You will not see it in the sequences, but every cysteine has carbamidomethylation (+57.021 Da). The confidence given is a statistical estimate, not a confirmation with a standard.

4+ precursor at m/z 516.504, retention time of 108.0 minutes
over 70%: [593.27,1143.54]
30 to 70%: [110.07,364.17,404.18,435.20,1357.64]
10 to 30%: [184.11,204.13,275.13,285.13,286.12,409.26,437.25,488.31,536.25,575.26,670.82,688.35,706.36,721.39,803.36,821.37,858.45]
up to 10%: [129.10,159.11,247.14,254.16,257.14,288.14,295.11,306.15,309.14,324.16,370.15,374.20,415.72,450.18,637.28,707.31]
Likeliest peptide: VTVHHFHGNNVDLGTACGK
ID confidence: high
Modifications: only the fixed ones | Monoisotopic mass: 2061.9803 Da | Bond coverage: 11 of 18 | Precursor neutral mass: 2061.987 Da | Order not shown by the fragments: V1-H4, H5-F6, G8-N10, G18-K19
Peaks accounted for: 204.13 [y2 +GK]; 364.17 [y3 +C]; 435.20 [y4 +A]; 536.25 [y5 +T]; 593.27 [y6 +G]; 706.36 [y7 +L]; 821.37 [y8 +D]; 437.25 [b4]; 721.39 [b6 +HF]; 858.45 [b7 +H]; 1143.54 [b10 +GNN]; 1357.64 [b12 +VD]; 129.10 [y1-H2O]; 575.26 [y6-H2O]; 688.35 [y7-H2O]; 803.36 [y8-H2O]; 670.82 [b12-NH3 2+]; 409.26 [a4]; 374.20 [int(VHH)]; 110.07 [Imm-H]

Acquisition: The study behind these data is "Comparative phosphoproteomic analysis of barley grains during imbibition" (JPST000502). Conditions of this sample: organism: Hordeum vulgare; strain: Golden Promise; material: embryo; extract: phosphopeptide enrichment (HAMMOC, titania). Proteins were subjected to digestion with trypsin. Instrument | TripleTOF 5600.